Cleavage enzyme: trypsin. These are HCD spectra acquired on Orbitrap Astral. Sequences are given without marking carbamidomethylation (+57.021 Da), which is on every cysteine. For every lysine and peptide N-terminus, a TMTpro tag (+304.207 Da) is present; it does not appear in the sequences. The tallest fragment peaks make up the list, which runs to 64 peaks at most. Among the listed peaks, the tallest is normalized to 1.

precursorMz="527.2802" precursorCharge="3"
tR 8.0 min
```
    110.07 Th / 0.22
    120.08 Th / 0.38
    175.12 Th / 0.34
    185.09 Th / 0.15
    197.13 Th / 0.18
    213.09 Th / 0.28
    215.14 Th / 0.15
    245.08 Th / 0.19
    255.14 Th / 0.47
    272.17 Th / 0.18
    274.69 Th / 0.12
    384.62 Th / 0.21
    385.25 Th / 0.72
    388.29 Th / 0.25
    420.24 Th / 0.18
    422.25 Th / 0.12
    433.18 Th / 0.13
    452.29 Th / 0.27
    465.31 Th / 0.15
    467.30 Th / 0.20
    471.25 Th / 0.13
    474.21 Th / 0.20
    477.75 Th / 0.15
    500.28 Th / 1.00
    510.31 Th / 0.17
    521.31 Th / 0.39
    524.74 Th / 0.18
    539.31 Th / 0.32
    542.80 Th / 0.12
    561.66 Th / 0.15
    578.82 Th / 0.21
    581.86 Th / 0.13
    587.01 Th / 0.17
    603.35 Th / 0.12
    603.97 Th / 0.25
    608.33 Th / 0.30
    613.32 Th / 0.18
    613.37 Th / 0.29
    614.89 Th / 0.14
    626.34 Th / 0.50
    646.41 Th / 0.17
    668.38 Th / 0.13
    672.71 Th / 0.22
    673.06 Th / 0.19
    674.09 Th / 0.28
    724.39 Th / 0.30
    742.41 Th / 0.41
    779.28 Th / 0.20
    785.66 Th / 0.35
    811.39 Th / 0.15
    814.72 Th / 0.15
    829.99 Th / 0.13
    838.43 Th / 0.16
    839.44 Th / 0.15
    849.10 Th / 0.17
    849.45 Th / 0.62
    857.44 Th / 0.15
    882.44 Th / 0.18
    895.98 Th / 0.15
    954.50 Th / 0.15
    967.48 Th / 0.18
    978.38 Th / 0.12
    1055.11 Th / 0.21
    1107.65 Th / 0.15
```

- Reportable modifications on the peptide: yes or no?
  No.

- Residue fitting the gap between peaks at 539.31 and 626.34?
  Between the peaks lies a gap of 87.03, matching serine (S), for which the residue mass is 87.03.

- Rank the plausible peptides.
  FSSPDEIDLPR
Estimated probability: 99%

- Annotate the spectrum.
  imm. F 120.08 | y1 175.12 | internal-SP 185.09 | internal-PD 213.09 | internal-DE 245.08 | y2-NH3 255.14 | y2 272.17 | y3 385.25 | b1 452.29 | y8(2+) 477.75 | y4 500.28 | b2-H2O 521.31 | b2 539.31 | b3-H2O 608.33 | y5 613.37 | b3 626.34 | y6-H2O 724.39 | y6 742.41 | b5 838.43 | y7 857.44 | b6 967.48

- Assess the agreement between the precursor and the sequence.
  Error -1.7 ppm vs. calculated m/z 527.2811.

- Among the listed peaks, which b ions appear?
  b1, b2, b3, b5 and b6.

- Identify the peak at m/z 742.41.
  The peak at m/z 742.41 belongs to y6, i.e. the last 6 residues (EIDLPR), charge 1+.

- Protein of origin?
  Transport and Golgi organization protein 1 homolog (MIA3, Q5JRA6), residues 632 to 642.